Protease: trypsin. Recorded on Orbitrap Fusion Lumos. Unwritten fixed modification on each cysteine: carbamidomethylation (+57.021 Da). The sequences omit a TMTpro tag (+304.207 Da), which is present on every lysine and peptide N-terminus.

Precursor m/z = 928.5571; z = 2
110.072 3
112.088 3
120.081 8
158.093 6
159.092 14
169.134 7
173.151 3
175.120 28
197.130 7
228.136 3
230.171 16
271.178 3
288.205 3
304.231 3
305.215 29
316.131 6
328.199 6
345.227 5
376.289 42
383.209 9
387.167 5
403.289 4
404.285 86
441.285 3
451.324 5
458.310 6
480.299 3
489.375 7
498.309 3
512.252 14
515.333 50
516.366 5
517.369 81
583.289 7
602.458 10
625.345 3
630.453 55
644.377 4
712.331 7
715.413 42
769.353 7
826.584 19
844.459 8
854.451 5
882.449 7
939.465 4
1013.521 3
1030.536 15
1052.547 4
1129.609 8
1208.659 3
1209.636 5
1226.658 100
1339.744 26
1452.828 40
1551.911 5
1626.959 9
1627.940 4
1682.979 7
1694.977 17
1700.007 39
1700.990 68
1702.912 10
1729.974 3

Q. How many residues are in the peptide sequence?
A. Length: 14 residues.

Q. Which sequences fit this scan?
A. VLLPVWEAEGLGLR
Confidence: high, 99%

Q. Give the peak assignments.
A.
  175.120 y1
  288.205 y2
  345.227 y3
  458.310 y4
  515.333 y5
  644.377 y6
  715.413 y7
  844.459 y8
  1030.536 y9
  1129.609 y10
  1226.658 y11
  1339.744 y12
  1452.828 y13
  404.285 b1
  517.369 b2
  630.453 b3
  826.584 b5
  158.093 y1-NH3
  271.178 y2-NH3
  328.199 y3-NH3
  441.285 y4-NH3
  498.309 y5-NH3
  1208.659 y11-H2O
  1209.636 y11-NH3
  376.289 a1
  489.375 a2
  602.458 a3
  169.134 internal PV-CO
  197.130 internal PV
  228.136 internal GLG
  316.131 internal WE
  383.209 internal PVW
  387.167 internal WEA
  512.252 internal PVWE
  583.289 internal PVWEA
  712.331 internal PVWEAE
  112.088 imm(R-NH3)
  159.092 imm(W)
  305.215 whole tag